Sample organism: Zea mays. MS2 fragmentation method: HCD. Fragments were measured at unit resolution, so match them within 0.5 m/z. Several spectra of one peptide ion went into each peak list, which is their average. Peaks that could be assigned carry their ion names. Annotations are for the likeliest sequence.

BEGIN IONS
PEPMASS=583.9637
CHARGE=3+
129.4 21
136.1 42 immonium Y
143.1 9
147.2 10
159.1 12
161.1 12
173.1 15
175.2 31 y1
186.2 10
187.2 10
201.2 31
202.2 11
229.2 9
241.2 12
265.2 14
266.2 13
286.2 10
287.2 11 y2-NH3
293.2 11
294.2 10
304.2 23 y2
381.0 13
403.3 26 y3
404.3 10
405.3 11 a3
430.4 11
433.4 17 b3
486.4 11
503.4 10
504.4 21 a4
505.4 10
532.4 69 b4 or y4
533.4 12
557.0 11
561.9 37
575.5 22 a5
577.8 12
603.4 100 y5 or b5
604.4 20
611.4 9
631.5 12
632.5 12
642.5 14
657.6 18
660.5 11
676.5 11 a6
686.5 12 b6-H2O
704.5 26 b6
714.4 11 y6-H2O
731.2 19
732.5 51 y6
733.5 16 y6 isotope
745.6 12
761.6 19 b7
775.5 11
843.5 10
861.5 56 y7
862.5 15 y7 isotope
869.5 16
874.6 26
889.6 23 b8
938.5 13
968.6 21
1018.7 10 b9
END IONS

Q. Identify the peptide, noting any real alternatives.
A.
1. RYLVATGQEEAEVER	0.99

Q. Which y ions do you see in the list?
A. y1, y2, y3, y6 and y7.

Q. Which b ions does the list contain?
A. b3, b6, b7, b8 and b9.